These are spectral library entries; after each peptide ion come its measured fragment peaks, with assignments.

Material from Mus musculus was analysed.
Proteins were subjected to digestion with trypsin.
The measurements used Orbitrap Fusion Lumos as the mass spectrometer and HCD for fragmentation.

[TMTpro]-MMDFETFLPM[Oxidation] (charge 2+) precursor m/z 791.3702
#1 picco 102.055 int. 5 E immonium
#2 picco 120.081 int. 26 F immonium
#3 picco 136.075 int. 7
#4 picco 144.517 int. 4
#5 picco 149.063 int. 3
#6 picco 149.090 int. 4
#7 picco 149.099 int. 4
#8 picco 149.108 int. 4
#9 picco 149.117 int. 4
#10 picco 149.126 int. 7
#11 picco 149.135 int. 15
#12 picco 149.145 int. 28
#13 picco 149.155 int. 24
#14 picco 149.164 int. 14
#15 picco 149.174 int. 8
#16 picco 149.182 int. 4
#17 picco 149.191 int. 4
#18 picco 149.200 int. 4
#19 picco 149.218 int. 3
#20 picco 149.254 int. 3
#21 picco 158.964 int. 4
#22 picco 164.454 int. 3
#23 picco 166.053 int. 18 y1+
#24 picco 173.129 int. 4
#25 picco 175.420 int. 3
#26 picco 178.257 int. 23
#27 picco 178.267 int. 8
#28 picco 184.073 int. 7
#29 picco 199.108 int. 27 y2-CH4SO+
#30 picco 203.294 int. 3
#31 picco 207.008 int. 3
#32 picco 208.934 int. 3
#33 picco 213.086 int. 5
#34 picco 217.082 int. 4
#35 picco 230.170 int. 7
#36 picco 249.580 int. 3
#37 picco 263.106 int. 100 y2+
#38 picco 282.059 int. 4
#39 picco 294.306 int. 4
#40 picco 376.191 int. 4 y3+
#41 picco 390.301 int. 4
#42 picco 418.299 int. 6
#43 picco 436.254 int. 8 b1+
#44 picco 451.320 int. 14
#45 picco 538.351 int. 4
#46 picco 548.752 int. 4
#47 picco 567.293 int. 8 b2+
#48 picco 578.328 int. 12
#49 picco 580.362 int. 11
#50 picco 682.323 int. 37 b3+
#51 picco 741.393 int. 9
#52 picco 809.346 int. 4
#53 picco 829.394 int. 16 b4+
#54 picco 840.460 int. 7
#55 picco 911.497 int. 9
#56 picco 958.433 int. 16 b5+
#57 picco 1015.456 int. 8
#58 picco 1034.286 int. 4
#59 picco 1041.472 int. 29 b6-H2O+
#60 picco 1059.480 int. 22 b6+
#61 picco 1178.555 int. 6 a7+
#62 picco 1188.542 int. 7 b7-H2O+
#63 picco 1206.550 int. 8 b7+
#64 picco 1504.708 int. 4
Confidence in the match: confident

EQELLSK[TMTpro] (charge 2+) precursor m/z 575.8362
#1 picco 101.071 int. 3 Q immonium
#2 picco 102.055 int. 7 a1+
#3 picco 110.071 int. 16
#4 picco 147.076 int. 4
#5 picco 173.128 int. 3
#6 picco 175.119 int. 4
#7 picco 178.053 int. 11
#8 picco 178.260 int. 25
#9 picco 195.076 int. 3
#10 picco 210.025 int. 44
#11 picco 212.021 int. 3
#12 picco 212.103 int. 7
#13 picco 213.004 int. 4
#14 picco 215.139 int. 3 EL-CO internal
#15 picco 223.071 int. 3
#16 picco 230.170 int. 19
#17 picco 240.098 int. 62 b2-H2O+
#18 picco 241.082 int. 10 b2-NH3+
#19 picco 243.134 int. 6 EL internal
#20 picco 249.988 int. 9
#21 picco 251.159 int. 5
#22 picco 258.109 int. 17 b2+
#23 picco 265.157 int. 5
#24 picco 267.999 int. 4
#25 picco 292.678 int. 6
#26 picco 301.683 int. 3
#27 picco 305.214 int. 12 whole tag
#28 picco 306.675 int. 7
#29 picco 308.160 int. 3
#30 picco 309.944 int. 3
#31 picco 315.680 int. 8
#32 picco 323.225 int. 7
#33 picco 341.146 int. 10
#34 picco 352.114 int. 13
#35 picco 369.141 int. 39 b3-H2O+
#36 picco 370.124 int. 3 b3-NH3+
#37 picco 387.151 int. 18 b3+
#38 picco 388.288 int. 8
#39 picco 392.247 int. 9
#40 picco 418.298 int. 4
#41 picco 419.192 int. 6
#42 picco 436.219 int. 3
#43 picco 451.320 int. 42 y1+
#44 picco 460.915 int. 5
#45 picco 461.916 int. 8
#46 picco 482.227 int. 4 b4-H2O+
#47 picco 497.782 int. 3
#48 picco 500.236 int. 3 b4+
#49 picco 501.313 int. 5
#50 picco 529.306 int. 6
#51 picco 538.306 int. 4
#52 picco 538.352 int. 100 y2+
#53 picco 538.423 int. 3
#54 picco 545.815 int. 7
#55 picco 547.370 int. 4
#56 picco 548.373 int. 8
#57 picco 554.821 int. 3
#58 picco 567.317 int. 9 parent-NH3++
#59 picco 603.361 int. 5
#60 picco 651.436 int. 47 y3+
#61 picco 733.433 int. 4
#62 picco 764.521 int. 14 y4+
#63 picco 893.564 int. 14 y5+
#64 picco 993.601 int. 18
Confidence in the match: confident

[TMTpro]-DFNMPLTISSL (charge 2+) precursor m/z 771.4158
#1 picco 102.055 int. 2
#2 picco 104.053 int. 8 M immonium
#3 picco 110.071 int. 3
#4 picco 112.087 int. 2
#5 picco 114.594 int. 2
#6 picco 120.080 int. 5 F immonium
#7 picco 143.118 int. 2
#8 picco 155.694 int. 2
#9 picco 156.471 int. 2
#10 picco 158.964 int. 2
#11 picco 173.127 int. 3
#12 picco 175.071 int. 4 SS internal
#13 picco 178.256 int. 32
#14 picco 178.266 int. 28
#15 picco 182.141 int. 3
#16 picco 183.149 int. 8 PL-CO internal
#17 picco 184.073 int. 3
#18 picco 187.144 int. 7 LT-CO internal
#19 picco 199.075 int. 3
#20 picco 199.086 int. 3
#21 picco 201.123 int. 4 y2-H2O+
#22 picco 211.144 int. 6 PL internal
#23 picco 215.139 int. 6 LT internal
#24 picco 219.134 int. 4 y2+
#25 picco 228.322 int. 3
#26 picco 230.170 int. 3
#27 picco 294.181 int. 39 PLT-H2O internal
#28 picco 305.214 int. 4 whole tag
#29 picco 312.191 int. 10 PLT internal
#30 picco 386.453 int. 3
#31 picco 406.702 int. 4
#32 picco 420.241 int. 8 b1+
#33 picco 451.319 int. 6
#34 picco 548.371 int. 7
#35 picco 567.309 int. 6 b2+
#36 picco 570.118 int. 3
#37 picco 632.883 int. 7
#38 picco 680.350 int. 4
#39 picco 681.353 int. 51 b3+
#40 picco 710.432 int. 10
#41 picco 784.396 int. 18 a4+
#42 picco 812.394 int. 100 b4+
#43 picco 994.537 int. 4 a6+
#44 picco 1022.528 int. 8 b6+
#45 picco 1105.566 int. 19 b7-H2O+
#46 picco 1115.969 int. 3
#47 picco 1123.577 int. 4 b7+
Confidence in the match: confident

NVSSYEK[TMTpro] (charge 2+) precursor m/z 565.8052
#1 picco 101.942 int. 1
#2 picco 136.076 int. 17 Y immonium
#3 picco 141.102 int. 12
#4 picco 147.076 int. 2 SS-CO internal
#5 picco 169.097 int. 17 VS-H2O internal
#6 picco 175.071 int. 2 SS internal
#7 picco 178.255 int. 1
#8 picco 178.264 int. 3
#9 picco 186.124 int. 100 a2+
#10 picco 187.107 int. 2 VS internal
#11 picco 197.092 int. 5 b2-NH3+
#12 picco 214.119 int. 40 b2+
#13 picco 223.108 int. 5 SY-CO internal
#14 picco 230.170 int. 7
#15 picco 233.181 int. 1
#16 picco 242.113 int. 2
#17 picco 251.103 int. 2 SY internal
#18 picco 256.129 int. 3
#19 picco 265.117 int. 3 YE-CO internal
#20 picco 266.114 int. 4
#21 picco 281.680 int. 1
#22 picco 283.140 int. 8 b3-H2O+
#23 picco 284.124 int. 4 b3-NH3+
#24 picco 293.113 int. 4 YE internal
#25 picco 301.151 int. 7 b3+
#26 picco 302.114 int. 1
#27 picco 304.166 int. 1
#28 picco 305.214 int. 4 whole tag
#29 picco 320.124 int. 5
#30 picco 322.242 int. 1
#31 picco 323.225 int. 2
#32 picco 325.151 int. 1
#33 picco 332.161 int. 2
#34 picco 352.161 int. 3
#35 picco 353.146 int. 2
#36 picco 370.172 int. 5 b4-H2O+
#37 picco 372.217 int. 3
#38 picco 388.289 int. 5
#39 picco 419.194 int. 1
#40 picco 450.317 int. 1
#41 picco 451.320 int. 52 y1+
#42 picco 548.220 int. 3
#43 picco 562.352 int. 10 y2-H2O+
#44 picco 579.363 int. 1
#45 picco 580.363 int. 49 y2+
#46 picco 680.428 int. 1
#47 picco 688.328 int. 1
#48 picco 743.427 int. 27 y3+
#49 picco 812.446 int. 2 y4-H2O+
#50 picco 830.459 int. 21 y4+
#51 picco 881.471 int. 3
#52 picco 899.479 int. 5 y5-H2O+
#53 picco 917.491 int. 51 y5+
#54 picco 917.600 int. 1
#55 picco 1026.540 int. 1
Confidence in the match: confident